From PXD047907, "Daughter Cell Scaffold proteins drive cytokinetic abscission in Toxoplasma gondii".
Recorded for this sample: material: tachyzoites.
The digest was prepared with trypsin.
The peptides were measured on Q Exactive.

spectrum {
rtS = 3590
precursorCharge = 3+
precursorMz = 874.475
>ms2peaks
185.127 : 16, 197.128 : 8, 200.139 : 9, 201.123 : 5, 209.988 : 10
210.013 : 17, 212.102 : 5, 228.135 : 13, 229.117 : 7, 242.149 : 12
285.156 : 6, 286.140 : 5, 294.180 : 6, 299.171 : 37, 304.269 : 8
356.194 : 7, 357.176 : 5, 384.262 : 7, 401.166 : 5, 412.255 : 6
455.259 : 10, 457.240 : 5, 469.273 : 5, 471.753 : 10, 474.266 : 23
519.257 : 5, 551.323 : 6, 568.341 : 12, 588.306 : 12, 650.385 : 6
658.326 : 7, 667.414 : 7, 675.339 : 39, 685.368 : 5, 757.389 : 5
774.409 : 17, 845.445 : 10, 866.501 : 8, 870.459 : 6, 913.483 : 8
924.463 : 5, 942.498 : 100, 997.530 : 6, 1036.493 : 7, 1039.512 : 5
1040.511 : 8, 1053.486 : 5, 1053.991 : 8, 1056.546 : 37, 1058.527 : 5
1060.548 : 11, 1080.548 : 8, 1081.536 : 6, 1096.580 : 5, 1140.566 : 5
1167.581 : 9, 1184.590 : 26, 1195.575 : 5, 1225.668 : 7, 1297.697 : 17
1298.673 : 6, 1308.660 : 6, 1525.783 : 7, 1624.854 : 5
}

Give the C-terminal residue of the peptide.
Arginine, written R.

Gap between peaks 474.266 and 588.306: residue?
The residue matching the gap of 114.040 is asparagine (N), residue mass 114.043.

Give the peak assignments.
y9 at 942.498; y6 at 675.339; b3 at 299.171; y10 at 1056.546; y11 at 1184.590; y4 at 474.266; y7 at 774.409; y12 at 1297.697; b2 at 185.127; int. IN at 228.135; y5 at 588.306; b6 at 568.341; int. LQ at 242.149; int. VLQN at 455.259; y8 at 845.445; y9++ at 471.753; int. IN-CO at 200.139; y11-NH3 at 1167.581; b9 at 866.501; a4 at 384.262; b12 at 1225.668; int. VE at 229.117; y6-NH3 at 658.326; int. LQN at 356.194; y14 at 1525.783; b7 at 667.414; int. NIG at 285.156; b4 at 412.255; b6-NH3 at 551.323; b7-NH3 at 650.385; y15 at 1624.854; y7-NH3 at 757.389; int. VE-CO at 201.123; b5 at 469.273; y4-NH3 at 457.240; y5-NH3++ at 286.140; y10-NH3 at 1039.512; int. NP at 212.102; y21-H2O++ at 1096.580

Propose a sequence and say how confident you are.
{"AINIGVVQAMVEVLQNPAVSNPTTR": "99%"}

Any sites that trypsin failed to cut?
None were missed.

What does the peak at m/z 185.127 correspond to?
m/z 185.127 corresponds to b2, i.e. the first 2 residues (AI), charge 1+.